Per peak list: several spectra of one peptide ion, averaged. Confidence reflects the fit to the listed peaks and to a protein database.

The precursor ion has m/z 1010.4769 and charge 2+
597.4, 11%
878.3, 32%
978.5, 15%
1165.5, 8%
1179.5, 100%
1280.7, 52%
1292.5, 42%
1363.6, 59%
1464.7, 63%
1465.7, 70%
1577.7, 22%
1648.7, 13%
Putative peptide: QATAALTALSDVDNDEETR
Reliability: 0.90
Close rivals: n/a
Modifications: none | Formula: C81H134N24O36 | Share of listed intensity explained: 82% | Bond coverage: 7 of 18 | Organism: Escherichia coli | Order not shown by the fragments: Q1-A4, S10-V12, D13-R19
Assigned peaks:
- 878.3: y7
- 1179.5: y10
- 1292.5: y11
- 1363.6: y12
- 1464.7: y13
- 1465.7: y13 13C
- 1577.7: y14
- 1648.7: y15

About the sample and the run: The sample was taken from Escherichia coli. MS2 fragmentation method: HCD. Expect fragment mass errors of up to 0.5 m/z.